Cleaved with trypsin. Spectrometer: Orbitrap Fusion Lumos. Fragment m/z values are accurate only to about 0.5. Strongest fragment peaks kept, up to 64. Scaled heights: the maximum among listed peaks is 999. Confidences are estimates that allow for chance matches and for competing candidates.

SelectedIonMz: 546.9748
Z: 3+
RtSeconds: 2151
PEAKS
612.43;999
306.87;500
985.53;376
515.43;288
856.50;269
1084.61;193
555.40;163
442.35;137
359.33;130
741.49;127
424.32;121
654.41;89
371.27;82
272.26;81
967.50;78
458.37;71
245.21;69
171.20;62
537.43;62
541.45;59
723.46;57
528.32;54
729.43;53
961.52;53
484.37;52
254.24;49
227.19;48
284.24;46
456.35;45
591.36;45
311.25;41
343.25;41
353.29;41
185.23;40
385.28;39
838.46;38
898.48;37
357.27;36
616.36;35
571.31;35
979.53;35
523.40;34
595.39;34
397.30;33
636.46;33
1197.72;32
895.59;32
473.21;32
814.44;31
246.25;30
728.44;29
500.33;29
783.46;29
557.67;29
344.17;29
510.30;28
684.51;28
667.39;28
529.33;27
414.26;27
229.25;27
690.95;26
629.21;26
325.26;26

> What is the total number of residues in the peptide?
16 residues.

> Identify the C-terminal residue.
Arginine, i.e. R.

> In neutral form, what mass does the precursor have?
1637.903 Da, from (m/z − 1.00728) × 3.

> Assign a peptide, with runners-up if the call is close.
AVISALVEDEPGVLAR, very high

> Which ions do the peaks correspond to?
359.33	y3
458.37	y4
515.43	y5
612.43	y6
306.87	y6(2+)
741.49	y7
856.50	y8
985.53	y9
1084.61	y10
1197.72	y11
171.20	b2
284.24	b3
371.27	b4
442.35	b5
555.40	b6
654.41	b7
783.46	b8
898.48	b9
595.39	y6-NH3
723.46	y7-H2O
838.46	y8-H2O
967.50	y9-H2O
353.29	b4-H2O
424.32	b5-H2O
537.43	b6-H2O
636.46	b7-H2O

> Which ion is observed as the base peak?
m/z 612.43 corresponds to y6, i.e. the last 6 residues (PGVLAR), charge 1+.